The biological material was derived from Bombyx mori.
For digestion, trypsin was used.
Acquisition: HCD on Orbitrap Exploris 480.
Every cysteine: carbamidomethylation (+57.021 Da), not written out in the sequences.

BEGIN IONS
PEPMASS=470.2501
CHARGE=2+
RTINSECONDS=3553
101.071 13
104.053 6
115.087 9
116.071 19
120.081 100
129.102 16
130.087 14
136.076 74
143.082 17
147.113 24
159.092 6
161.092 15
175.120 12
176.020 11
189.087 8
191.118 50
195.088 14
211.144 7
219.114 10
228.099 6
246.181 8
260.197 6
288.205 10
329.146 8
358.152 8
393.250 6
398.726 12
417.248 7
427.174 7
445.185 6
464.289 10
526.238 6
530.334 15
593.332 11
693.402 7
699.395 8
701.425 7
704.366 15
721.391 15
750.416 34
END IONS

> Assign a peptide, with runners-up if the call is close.
AFQEAFVK
ID confidence: secure, 99%

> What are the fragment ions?
y1 147.11
y2 246.18
y3 393.25
y4 464.29
y5 593.33
y6 721.39
b2 219.11
y1-H2O 129.10
y1-NH3 130.09
y6-NH3 704.37
a2 191.12
int QEA 329.15
imm. Q 101.07
imm. F 120.08

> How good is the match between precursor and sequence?
Theory gives m/z 470.2504; the error is then -0.6 ppm.